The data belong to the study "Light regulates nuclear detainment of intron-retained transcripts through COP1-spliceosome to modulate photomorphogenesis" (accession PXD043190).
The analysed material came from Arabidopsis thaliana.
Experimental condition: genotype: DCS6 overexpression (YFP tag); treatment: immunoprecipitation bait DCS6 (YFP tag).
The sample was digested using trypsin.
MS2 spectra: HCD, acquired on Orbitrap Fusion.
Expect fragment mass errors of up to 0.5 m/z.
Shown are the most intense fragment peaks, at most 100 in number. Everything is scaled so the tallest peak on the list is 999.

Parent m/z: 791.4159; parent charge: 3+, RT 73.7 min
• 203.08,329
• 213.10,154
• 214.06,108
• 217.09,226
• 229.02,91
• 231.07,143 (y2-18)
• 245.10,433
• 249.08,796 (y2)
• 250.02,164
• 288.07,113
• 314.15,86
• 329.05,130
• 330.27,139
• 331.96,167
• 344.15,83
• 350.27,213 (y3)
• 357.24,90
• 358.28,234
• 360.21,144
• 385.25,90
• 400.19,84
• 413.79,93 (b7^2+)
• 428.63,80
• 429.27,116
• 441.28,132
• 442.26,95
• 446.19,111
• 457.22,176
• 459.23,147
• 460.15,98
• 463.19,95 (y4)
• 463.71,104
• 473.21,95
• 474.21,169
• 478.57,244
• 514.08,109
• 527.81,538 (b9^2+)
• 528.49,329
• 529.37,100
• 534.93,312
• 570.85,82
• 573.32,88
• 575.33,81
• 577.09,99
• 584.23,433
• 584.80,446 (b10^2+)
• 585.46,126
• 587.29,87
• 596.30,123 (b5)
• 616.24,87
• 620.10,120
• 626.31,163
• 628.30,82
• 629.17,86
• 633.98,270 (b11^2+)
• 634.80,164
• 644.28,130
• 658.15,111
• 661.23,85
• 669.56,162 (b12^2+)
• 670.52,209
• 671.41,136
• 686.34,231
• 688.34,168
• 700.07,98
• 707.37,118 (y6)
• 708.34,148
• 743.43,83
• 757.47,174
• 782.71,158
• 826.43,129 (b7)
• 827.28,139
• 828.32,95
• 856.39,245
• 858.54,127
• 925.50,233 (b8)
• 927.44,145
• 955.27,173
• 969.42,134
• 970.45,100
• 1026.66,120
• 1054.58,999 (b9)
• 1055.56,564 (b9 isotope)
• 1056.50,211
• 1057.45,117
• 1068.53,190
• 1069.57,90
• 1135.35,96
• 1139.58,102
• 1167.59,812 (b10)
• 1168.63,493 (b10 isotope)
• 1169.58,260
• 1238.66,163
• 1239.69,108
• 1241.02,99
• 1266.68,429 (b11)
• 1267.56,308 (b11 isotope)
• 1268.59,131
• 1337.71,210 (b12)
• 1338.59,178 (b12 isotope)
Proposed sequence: VVLQRDDVELVAVNDPFITTE (0.99)
Calculated mass: 2371.2271 Da
Intensity explained: 39%
Bond coverage: 11 of 20
Neutral mass: 2371.226 Da
Stretches of unproven order: V1-R5, V13-D15, P16-F17, T20-E21